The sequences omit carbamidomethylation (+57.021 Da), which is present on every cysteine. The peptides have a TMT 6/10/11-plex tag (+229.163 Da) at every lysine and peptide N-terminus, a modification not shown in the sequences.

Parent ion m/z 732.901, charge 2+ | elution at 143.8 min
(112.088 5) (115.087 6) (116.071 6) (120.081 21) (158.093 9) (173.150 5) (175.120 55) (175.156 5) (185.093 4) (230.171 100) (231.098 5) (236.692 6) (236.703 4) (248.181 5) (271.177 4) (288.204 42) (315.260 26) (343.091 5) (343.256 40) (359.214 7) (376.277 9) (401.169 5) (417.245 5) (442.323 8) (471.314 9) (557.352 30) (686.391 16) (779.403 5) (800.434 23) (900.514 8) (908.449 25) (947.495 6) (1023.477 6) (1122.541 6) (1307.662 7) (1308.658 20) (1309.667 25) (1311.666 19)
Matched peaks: 175.120 = y1, 288.204 = y2, 417.245 = y3, 779.403 = y6, 908.449 = y7, 1023.477 = y8, 1122.541 = y9, 343.256 = b1, 442.323 = b2, 557.352 = b3, 686.391 = b4, 800.434 = b5, 947.495 = b6, 158.093 = y1-17, 271.177 = y2-17, 315.260 = a1, 231.098 = internal-TE, 112.088 = imm R-17, 120.081 = imm F, 230.171 = whole tag
Candidates, best first:
#1 LVDENFTELR: 99%
Modifications: only the fixed ones
Intensity explained: 74%
Cleavages seen: 9 of 9
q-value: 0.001
Source protein: Ubiquitin-conjugating enzyme E2 K (Ube2k, P61087)
Protein positions: 31-40
Species: Mus musculus
Neutral mass: 1463.787 Da
Residues the ladder does not order: none

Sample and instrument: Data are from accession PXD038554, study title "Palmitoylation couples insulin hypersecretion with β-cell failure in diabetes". The sample was prepared from Mus musculus. The protease used was trypsin. Measurements were performed with Q Exactive HF as the instrument.